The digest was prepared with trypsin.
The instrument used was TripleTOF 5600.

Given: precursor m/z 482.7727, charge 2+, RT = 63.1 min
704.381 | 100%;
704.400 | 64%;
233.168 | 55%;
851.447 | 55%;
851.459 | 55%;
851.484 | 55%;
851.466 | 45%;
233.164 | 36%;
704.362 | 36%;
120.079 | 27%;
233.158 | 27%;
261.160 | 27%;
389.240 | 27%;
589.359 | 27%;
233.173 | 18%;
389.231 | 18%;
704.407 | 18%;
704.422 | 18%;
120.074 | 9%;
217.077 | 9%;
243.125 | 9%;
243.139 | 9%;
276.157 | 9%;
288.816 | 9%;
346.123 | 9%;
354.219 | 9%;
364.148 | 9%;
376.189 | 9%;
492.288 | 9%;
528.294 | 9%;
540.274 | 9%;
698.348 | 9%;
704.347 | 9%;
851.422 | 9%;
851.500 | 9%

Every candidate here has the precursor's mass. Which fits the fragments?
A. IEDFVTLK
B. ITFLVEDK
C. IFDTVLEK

C.

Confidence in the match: 0.99
Fragment matches: 120.079 immonium F; 233.164 a2; 261.160 b2; 276.157 y2; 364.148 internal-FDT; 376.189 b3; 389.240 y3; 589.359 y5; 704.381 y6; 851.447 y7